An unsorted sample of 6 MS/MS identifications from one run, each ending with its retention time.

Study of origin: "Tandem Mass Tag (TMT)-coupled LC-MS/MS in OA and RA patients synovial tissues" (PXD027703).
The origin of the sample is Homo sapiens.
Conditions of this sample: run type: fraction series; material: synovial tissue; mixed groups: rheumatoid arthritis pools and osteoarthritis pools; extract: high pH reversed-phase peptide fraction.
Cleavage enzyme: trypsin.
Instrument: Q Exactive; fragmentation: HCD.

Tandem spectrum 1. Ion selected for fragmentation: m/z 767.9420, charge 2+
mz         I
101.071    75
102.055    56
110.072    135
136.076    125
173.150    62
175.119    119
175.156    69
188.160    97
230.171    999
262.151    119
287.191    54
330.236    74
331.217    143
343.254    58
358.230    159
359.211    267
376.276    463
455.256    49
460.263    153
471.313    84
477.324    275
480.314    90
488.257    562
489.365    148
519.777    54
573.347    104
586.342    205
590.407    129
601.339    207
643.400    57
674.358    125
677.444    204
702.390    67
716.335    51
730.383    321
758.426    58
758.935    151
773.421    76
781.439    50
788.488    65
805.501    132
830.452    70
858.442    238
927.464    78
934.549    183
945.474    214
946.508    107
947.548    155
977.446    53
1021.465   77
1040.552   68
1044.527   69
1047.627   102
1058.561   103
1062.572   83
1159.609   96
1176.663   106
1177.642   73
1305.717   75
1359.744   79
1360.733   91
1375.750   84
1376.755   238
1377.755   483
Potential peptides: {"[+229.1629]-EEIEQSLTK[+229.1629]": "99%"}
Peak labels: [(101.07, "imm. Q"), (102.06, "imm. E"), (230.17, "whole tag"), (331.22, "a1"), (359.21, "b1"), (376.28, "y1"), (460.26, "a2"), (477.32, "y2"), (488.26, "b2"), (573.35, "a3"), (590.41, "y3"), (601.34, "b3"), (677.44, "y4"), (702.39, "a4"), (730.38, "b4"), (758.94, "precursor-H2O++"), (805.50, "y5"), (830.45, "a5"), (858.44, "b5"), (927.46, "b6-H2O"), (934.55, "y6"), (945.47, "b6"), (1040.55, "b7-H2O"), (1047.63, "y7"), (1058.56, "b7"), (1159.61, "b8"), (1176.66, "y8")]
Eluted at 30.3 min

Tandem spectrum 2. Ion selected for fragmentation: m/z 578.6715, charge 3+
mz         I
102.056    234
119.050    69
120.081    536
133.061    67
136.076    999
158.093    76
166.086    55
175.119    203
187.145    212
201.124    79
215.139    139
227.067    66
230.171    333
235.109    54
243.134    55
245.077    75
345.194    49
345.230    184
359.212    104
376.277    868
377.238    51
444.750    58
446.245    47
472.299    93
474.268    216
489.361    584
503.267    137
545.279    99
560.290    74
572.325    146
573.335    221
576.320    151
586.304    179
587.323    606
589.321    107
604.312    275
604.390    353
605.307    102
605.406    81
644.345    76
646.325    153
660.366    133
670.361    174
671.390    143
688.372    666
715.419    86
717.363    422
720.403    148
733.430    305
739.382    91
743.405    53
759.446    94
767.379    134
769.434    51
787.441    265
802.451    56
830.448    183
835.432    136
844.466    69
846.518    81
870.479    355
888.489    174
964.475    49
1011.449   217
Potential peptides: {"[+229.1629]-ELDTVTLEDIK[+229.1629]": "99%"}
Peak labels: [(102.06, "imm. E"), (230.17, "whole tag"), (359.21, "b1"), (376.28, "y1"), (472.30, "b2"), (489.36, "y2"), (587.32, "b3"), (604.39, "y3"), (670.36, "b4-H2O"), (688.37, "b4"), (715.42, "y4-H2O"), (733.43, "y4"), (759.45, "a5"), (769.43, "b5-H2O"), (787.44, "b5"), (846.52, "y5"), (870.48, "b6-H2O"), (888.49, "b6")]
Further peaks fit a co-eluting peptide: [+229.1629]-DTGTYEDFVEGLR, charge 3, m/z 577.62; its peaks: y1 175.12, b2 446.25, y4 474.27, b3 503.27, y5 573.34, b4 604.31, y6 720.40, b5 767.38, y7 835.43, y8 964.48, b7 1011.45
Eluted at 43.6 min

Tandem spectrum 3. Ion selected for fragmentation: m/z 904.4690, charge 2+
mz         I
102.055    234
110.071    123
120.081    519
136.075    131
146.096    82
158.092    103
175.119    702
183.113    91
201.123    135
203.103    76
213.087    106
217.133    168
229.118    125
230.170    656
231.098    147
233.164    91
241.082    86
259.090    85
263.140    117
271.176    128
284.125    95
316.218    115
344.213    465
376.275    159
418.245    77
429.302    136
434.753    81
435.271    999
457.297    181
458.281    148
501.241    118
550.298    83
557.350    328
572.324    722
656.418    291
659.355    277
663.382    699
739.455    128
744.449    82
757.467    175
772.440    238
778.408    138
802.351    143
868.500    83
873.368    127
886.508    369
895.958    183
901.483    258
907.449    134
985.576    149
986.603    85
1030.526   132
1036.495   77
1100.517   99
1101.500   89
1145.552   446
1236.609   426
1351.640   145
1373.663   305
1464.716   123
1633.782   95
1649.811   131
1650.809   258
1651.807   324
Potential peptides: {"[+229.1629]-NLDSLEEDLDFLR": "99%"}
Peak labels: [(102.06, "imm. E"), (120.08, "imm. F"), (158.09, "y1-NH3"), (175.12, "y1"), (183.11, "internal-SL-H2O"), (201.12, "internal-SL"), (229.12, "internal-LD"), (230.17, "whole tag"), (231.10, "internal-EE-CO"), (241.08, "internal-EE-H2O"), (259.09, "internal-EE"), (271.18, "y2-NH3"), (316.22, "a1"), (344.21, "b1"), (418.25, "y3-NH3"), (429.30, "a2"), (435.27, "y3"), (457.30, "b2"), (550.30, "y4"), (572.32, "b3"), (659.36, "b4"), (663.38, "y5"), (744.45, "a5"), (772.44, "b5"), (778.41, "y6"), (895.96, "precursor-NH3++"), (901.48, "b6"), (907.45, "y7"), (1030.53, "b7"), (1036.50, "y8"), (1145.55, "b8"), (1236.61, "y10"), (1351.64, "y11"), (1373.66, "b10"), (1464.72, "y12")]
Eluted at 55.7 min

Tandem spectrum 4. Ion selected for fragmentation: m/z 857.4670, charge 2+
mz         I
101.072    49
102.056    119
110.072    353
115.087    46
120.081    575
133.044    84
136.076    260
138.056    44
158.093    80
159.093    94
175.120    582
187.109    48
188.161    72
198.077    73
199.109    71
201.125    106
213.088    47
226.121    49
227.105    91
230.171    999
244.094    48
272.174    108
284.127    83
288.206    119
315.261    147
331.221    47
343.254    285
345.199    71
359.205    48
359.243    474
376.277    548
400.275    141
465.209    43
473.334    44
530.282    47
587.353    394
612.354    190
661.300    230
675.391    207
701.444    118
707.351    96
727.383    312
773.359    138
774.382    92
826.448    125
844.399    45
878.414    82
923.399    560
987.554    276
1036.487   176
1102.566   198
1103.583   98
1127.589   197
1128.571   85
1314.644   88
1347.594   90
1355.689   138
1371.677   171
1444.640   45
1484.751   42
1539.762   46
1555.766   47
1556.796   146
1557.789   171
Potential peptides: {"[+229.1629]-LGPDDVSVDIDAIR": "99%"}
Peak labels: [(158.09, "y1-NH3"), (175.12, "y1"), (230.17, "whole tag"), (288.21, "y2"), (315.26, "a1"), (343.25, "b1"), (359.24, "y3"), (400.28, "b2"), (587.35, "y5"), (612.35, "b4"), (727.38, "b5"), (826.45, "b6"), (987.55, "y9"), (1102.57, "y10"), (1127.59, "b9"), (1314.64, "y12"), (1355.69, "b11"), (1371.68, "y13")]
Eluted at 44.2 min

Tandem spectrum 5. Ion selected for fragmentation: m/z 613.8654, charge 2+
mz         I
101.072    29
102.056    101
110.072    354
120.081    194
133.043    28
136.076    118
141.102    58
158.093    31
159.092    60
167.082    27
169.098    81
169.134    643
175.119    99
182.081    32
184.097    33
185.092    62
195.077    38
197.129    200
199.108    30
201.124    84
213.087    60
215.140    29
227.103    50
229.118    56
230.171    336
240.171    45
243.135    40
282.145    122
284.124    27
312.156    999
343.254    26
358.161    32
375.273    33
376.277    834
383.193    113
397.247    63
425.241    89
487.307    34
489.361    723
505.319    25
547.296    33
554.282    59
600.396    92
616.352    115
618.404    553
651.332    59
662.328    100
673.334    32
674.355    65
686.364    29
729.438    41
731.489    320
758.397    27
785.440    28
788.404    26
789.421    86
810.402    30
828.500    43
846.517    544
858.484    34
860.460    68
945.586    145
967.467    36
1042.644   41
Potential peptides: {"[+42.0106]-AAPVDLELK[+229.1629]": "99%"}
Peak labels: [(102.06, "imm. E"), (141.10, "internal-AP-CO"), (167.08, "b2-H2O"), (169.10, "internal-AP"), (169.13, "internal-PV-CO"), (185.09, "b2"), (197.13, "internal-PV"), (201.12, "internal-DL-CO"), (215.14, "internal-LE-CO"), (229.12, "internal-DL"), (230.17, "whole tag"), (243.14, "internal-LE"), (282.15, "b3"), (312.16, "internal-PVD"), (358.16, "internal-DLE"), (376.28, "y1"), (383.19, "internal-APVD"), (425.24, "internal-PVDL"), (489.36, "y2"), (554.28, "internal-PVDLE"), (600.40, "y3-H2O"), (618.40, "y3"), (731.49, "y4"), (828.50, "y5-H2O"), (846.52, "y5"), (945.59, "y6"), (1042.64, "y7")]
Eluted at 39.2 min

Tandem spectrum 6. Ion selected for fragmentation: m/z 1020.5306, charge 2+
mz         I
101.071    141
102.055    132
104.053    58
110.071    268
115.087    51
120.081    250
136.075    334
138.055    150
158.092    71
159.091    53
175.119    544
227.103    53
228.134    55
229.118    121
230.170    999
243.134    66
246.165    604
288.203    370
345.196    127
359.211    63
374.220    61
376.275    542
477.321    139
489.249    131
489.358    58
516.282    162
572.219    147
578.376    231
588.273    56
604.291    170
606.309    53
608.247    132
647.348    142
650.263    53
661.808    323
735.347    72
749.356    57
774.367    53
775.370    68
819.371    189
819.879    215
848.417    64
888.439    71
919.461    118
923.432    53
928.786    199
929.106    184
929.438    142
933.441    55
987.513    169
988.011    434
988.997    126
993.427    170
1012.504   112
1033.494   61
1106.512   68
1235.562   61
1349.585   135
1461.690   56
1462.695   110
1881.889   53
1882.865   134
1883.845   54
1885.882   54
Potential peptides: {"[+229.1629]-GSTMEEELENITTK[+229.1629]": "99%"}
Peak labels: [(102.06, "imm. E"), (104.05, "imm. M"), (230.17, "whole tag"), (374.22, "b2"), (376.28, "y1"), (477.32, "y2"), (578.38, "y3"), (606.31, "b4"), (735.35, "b5"), (993.43, "b7"), (1106.51, "b8"), (1235.56, "b9"), (1349.59, "b10"), (1462.70, "b11")]
Eluted at 47.6 min